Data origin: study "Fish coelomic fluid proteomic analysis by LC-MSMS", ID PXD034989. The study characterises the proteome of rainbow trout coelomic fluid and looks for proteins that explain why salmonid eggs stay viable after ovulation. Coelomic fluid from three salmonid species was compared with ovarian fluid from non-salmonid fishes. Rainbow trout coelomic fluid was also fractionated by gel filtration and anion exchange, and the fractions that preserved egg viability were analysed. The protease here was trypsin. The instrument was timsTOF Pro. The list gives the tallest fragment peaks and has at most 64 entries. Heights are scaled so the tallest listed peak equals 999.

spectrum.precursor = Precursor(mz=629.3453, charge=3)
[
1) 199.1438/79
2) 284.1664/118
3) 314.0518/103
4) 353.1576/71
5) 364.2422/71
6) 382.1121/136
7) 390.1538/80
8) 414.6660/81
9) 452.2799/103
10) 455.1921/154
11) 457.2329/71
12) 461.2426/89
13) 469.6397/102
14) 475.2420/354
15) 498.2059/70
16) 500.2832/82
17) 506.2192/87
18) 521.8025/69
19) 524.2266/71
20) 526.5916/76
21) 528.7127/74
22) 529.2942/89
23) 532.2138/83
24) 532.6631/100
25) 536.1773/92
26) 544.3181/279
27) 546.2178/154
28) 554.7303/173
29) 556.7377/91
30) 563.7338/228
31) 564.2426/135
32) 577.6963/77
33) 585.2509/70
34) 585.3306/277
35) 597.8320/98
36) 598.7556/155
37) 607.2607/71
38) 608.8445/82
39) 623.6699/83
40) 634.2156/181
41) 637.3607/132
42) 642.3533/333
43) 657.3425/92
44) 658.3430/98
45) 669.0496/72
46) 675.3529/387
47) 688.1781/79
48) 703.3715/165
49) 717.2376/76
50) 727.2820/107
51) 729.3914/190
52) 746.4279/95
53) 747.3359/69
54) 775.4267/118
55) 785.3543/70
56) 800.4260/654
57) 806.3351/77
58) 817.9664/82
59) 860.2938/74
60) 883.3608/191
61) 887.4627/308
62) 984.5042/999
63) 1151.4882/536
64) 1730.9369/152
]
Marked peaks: 585.3306 = y5 | 642.3533 = y6 | 729.3914 = y7 | 800.4260 = y8 | 887.4627 = y9 | 984.5042 = y10 | 475.2420 = b4 | 675.3529 = b6 | 500.2832 = b9^2+ | 284.1664 = y5-H2O^2+ | 597.8320 = y12-NH3^2+ | 1730.9369 = y17-H2O | 457.2329 = b4-H2O | 657.3425 = b6-H2O | 623.6699 = p-NH3^3+
Plausible peptides: {"HSIHISVKPSASGPAIER": "fairly confident"}
PTMs: none; Formula: C82H136N26O25; Calculated mass: 1885.0170 Da; Cleavages seen: 8 of 17; Neutral mass: 1885.014 Da